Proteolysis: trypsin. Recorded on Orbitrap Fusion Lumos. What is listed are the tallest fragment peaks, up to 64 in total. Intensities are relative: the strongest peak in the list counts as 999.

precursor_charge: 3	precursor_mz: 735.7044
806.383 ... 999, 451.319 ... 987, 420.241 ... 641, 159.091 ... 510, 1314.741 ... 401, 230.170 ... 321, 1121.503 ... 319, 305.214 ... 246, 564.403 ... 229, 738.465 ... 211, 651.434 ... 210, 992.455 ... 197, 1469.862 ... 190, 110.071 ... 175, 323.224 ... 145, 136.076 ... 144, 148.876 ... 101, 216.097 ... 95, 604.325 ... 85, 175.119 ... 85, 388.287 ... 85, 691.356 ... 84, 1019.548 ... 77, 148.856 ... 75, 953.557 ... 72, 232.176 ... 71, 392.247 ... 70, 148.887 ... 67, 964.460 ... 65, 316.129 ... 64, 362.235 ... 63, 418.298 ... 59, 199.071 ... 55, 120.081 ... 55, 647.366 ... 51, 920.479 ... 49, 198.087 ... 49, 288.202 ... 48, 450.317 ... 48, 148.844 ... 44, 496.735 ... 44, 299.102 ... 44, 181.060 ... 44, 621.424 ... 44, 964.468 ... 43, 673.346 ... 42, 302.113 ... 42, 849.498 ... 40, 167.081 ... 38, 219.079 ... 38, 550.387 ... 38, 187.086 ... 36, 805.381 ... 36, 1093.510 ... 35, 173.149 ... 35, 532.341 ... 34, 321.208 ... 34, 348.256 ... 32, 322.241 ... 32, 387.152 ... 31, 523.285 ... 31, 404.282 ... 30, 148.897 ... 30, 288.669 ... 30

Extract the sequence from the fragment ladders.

The precursor appears at m/z 735.7044 with charge 3+; its neutral mass is 2204.091 Da.

y series from the C-terminal end, starting value H2O + H+ (19.018):
y1 451.319: +432.301 = K(+304.21)
y2 564.403: +113.084 = L/I
y3 651.434: +87.031 = S
y4 738.465: +87.031 = S
y6 953.557: +215.092 = tentatively N + T, or Q + S, order unknown
Difference between MH+ and the last y ion: 1251.54 = an open gap

Start at 1.007 (a proton) and follow the b series from the N-terminus:
b1 420.241: +419.234 = D with the terminal +304.21
b3 604.325: +184.084 = tentatively P + S, order unknown
b4 691.356: +87.031 = S
b5 806.383: +115.027 = D
b6 992.455: +186.072 = W
b7 1121.503: +129.048 = E

Between the cleavages of b 1121.503 and y 953.557, by the precursor mass: 131.05 = M

Partial sequence: [TMTpro]-D[gap 184.084]SDWEM[gap 215.092]SSLK[TMTpro]. Read L as L or I.

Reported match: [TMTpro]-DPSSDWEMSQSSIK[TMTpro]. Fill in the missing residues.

PS weighs 184.085, for the gap of 184.084.
SQ weighs 215.091, for the gap of 215.092.
Whole peptide: calculated 2204.092 Da, measured 2204.091.

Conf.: secure, 99%
Explained peaks:
* 159.091 = Imm-W
* 198.087 = internal SQ-H2O
* 216.097 = internal SQ
* 219.079 = internal MS
* 302.113 = internal DW
* 305.214 = cleaved tag
* 316.129 = internal WE
* 387.152 = internal PSSD
* 392.247 = a1
* 420.241 = b1
* 451.319 = y1
* 564.403 = y2
* 604.325 = b3
* 651.434 = y3
* 673.346 = b4-H2O
* 691.356 = b4
* 738.465 = y4
* 806.383 = b5
* 849.498 = y5-NH3
* 953.557 = y6
* 964.468 = a6
* 992.455 = b6
* 1093.510 = a7
* 1121.503 = b7